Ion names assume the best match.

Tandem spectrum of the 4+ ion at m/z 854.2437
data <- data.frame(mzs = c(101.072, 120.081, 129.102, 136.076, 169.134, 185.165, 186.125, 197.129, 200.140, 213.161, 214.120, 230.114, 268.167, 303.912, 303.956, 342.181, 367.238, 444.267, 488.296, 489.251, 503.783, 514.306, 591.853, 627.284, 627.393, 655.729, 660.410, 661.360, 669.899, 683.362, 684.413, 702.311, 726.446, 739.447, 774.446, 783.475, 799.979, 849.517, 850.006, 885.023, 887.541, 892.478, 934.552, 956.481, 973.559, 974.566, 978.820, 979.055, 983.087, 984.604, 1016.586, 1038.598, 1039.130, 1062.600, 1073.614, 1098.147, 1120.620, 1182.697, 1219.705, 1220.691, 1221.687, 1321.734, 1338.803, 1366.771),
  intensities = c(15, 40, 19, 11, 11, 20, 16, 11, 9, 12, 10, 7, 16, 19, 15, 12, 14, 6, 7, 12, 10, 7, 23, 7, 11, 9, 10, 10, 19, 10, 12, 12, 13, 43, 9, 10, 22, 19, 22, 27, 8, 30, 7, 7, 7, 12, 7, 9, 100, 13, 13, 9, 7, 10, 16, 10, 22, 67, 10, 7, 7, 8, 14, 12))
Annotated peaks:
| m/z | ion |
|---|---|
| 101.072 | Imm-Q |
| 120.081 | Imm-F |
| 136.076 | Imm-Y |
| 169.134 | int. PV-CO |
| 185.165 | a2 |
| 186.125 | int. GK |
| 197.129 | int. PV |
| 200.140 | int. AK |
| 213.161 | b2 |
| 214.120 | int. VN |
| 230.114 | int. TQ |
| 268.167 | int. PVA |
| 367.238 | int. PVAV |
| 444.267 | b8++ |
| 514.306 | int. PVAVF |
| 591.853 | y11++ |
| 655.729 | y19+++ |
| 660.410 | b6 |
| 661.360 | b12++ |
| 669.899 | y13++ |
| 726.446 | y14++ |
| 739.447 | y7 |
| 774.446 | b7 |
| 799.979 | y15++ |
| 849.517 | y16++ |
| 885.023 | y17++ |
| 887.541 | b8 |
| 934.552 | y18++ |
| 974.566 | y19-NH3++ |
| 983.087 | y19++ |
| 1016.586 | b9 |
| 1038.598 | b19++ |
| 1073.614 | b10 |
| 1182.697 | y11 |
| 1220.691 | b11 |
| 1221.687 | b11 isotope |
| 1321.734 | b12 |
| 1338.803 | y13 |
Interpretation: VLGKYVNLEGFTQPVAVFLGVPFAKPPLGSLR
Estimated probability: 99%
PTMs: none; Backbone bonds with an ion: 17 of 31; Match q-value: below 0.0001; Protein match: Carboxylesterase 1D (Ces1d, Q8VCT4); Organism: Mus musculus; Measured neutral mass: 3412.946 Da; Order not shown by the fragments: V1-L2, G3-V6, G20-V21, P22-K25, P26-R32

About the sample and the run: Organism: Mus musculus. MTBE/MeOH/NH4Cl extraction; protein pellet lysed in urea, reduced, alkylated, trypsin digested, C18 desalted; nanoLC Q Exactive HF-X, DDA, positive mode. Sample conditions: genotype: wild type; health: healthy. Proteolysis was carried out with trypsin. Acquisition details: instrument Q Exactive HF-X, fragmentation HCD.